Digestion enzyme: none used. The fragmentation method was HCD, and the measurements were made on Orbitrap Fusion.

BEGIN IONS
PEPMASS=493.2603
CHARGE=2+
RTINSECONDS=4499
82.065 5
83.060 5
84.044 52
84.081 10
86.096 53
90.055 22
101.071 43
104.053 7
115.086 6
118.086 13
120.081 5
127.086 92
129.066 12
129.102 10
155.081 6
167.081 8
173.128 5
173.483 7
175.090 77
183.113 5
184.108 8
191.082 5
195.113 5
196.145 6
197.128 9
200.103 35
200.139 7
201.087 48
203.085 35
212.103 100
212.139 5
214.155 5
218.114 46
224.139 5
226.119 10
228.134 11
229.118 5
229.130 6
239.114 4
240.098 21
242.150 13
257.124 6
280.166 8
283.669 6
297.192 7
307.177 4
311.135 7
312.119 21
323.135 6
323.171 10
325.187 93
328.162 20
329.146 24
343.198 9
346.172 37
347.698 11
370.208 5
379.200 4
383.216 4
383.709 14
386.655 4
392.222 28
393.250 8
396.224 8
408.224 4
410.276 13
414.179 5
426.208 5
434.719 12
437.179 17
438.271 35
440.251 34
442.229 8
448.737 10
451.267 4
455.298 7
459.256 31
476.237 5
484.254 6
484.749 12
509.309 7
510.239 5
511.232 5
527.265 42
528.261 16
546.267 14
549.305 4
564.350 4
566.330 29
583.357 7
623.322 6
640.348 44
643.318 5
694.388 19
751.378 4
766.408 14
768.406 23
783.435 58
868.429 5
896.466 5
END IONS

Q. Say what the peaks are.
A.
90.055 y1+
218.114 y2+
346.172 y3+
459.256 y4+
783.435 y7+
203.085 b2+
414.179 b4+
527.265 b5+
640.348 b6+
768.406 b7+
896.466 b8+
200.103 y2-H2O+
201.087 y2-NH3+
328.162 y3-H2O+
329.146 y3-NH3+
442.229 y4-NH3+
766.408 y7-NH3+
510.239 b5-NH3+
623.322 b6-NH3+
751.378 b7-NH3+
175.090 a2+
484.254 parent-H2O++
484.749 parent-NH3++
325.187 internal-PNL
370.208 internal-LQQ
438.271 internal-PNLL
566.330 internal-PNLLQ
694.388 internal-PNLLQQ
84.044 Q-NH3 immonium
86.096 L/I immonium
101.071 Q immonium
104.053 M immonium

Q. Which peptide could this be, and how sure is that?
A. AMPNLLQQA [confident]

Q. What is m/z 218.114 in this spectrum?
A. The signal at m/z 218.114 is annotated y2+: the last 2 residues (QA), charge 1+.